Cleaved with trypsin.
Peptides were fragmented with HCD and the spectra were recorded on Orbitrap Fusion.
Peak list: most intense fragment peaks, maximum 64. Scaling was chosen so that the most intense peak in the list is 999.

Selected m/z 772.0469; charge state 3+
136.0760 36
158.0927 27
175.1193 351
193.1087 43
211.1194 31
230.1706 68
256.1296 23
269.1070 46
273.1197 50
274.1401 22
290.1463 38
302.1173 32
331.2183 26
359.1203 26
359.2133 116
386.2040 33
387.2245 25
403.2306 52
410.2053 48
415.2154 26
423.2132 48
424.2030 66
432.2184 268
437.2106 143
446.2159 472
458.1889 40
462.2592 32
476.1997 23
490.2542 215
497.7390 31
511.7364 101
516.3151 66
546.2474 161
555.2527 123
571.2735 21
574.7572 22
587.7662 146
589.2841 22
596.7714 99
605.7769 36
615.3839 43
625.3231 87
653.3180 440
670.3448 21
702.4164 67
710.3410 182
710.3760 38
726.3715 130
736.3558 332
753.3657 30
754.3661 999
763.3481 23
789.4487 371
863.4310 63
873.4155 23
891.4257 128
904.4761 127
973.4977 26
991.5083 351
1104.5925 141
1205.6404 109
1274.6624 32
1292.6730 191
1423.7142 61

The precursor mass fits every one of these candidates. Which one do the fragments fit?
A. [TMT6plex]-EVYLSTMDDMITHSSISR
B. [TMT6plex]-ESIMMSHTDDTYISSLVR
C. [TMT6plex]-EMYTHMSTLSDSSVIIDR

Final answer: C, [TMT6plex]-EMYTHMSTLSDSSVIIDR. Matched b and y ions per candidate: 3 for A, 2 for B and 23 for C.

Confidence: 0.99
Fragment ions: {"b4": 754.37, "b5 2+": 446.22, "b3": 653.32, "y7": 789.45, "y1": 175.12, "y9": 991.51, "b4-H2O": 736.36, "b2": 490.25, "y12": 1292.67, "b7-H2O 2+": 546.25, "b5-H2O 2+": 437.21, "y10": 1104.59, "a4": 726.37, "b5": 891.43, "y8": 904.48, "b7 2+": 555.25, "b1": 359.21, "y11": 1205.64, "b6 2+": 511.74, "b8-H2O 2+": 596.77, "a3": 625.32, "cleaved tag": 230.17, "y6": 702.42, "y4": 516.32, "a5": 863.43, "y13": 1423.71, "y3": 403.23, "y2-NH3": 273.12, "HM internal": 269.11, "y5": 615.38, "y2": 290.15, "b8 2+": 605.78, "Imm-Y": 136.08, "y3-NH3": 386.20, "y12-H2O": 1274.66, "a2": 462.26, "y1-NH3": 158.09, "a1": 331.22, "y9-H2O": 973.50, "SSVI internal": 387.22, "b11 2+": 763.35, "SSV-H2O internal": 256.13, "b5-H2O": 873.42, "SSV internal": 274.14}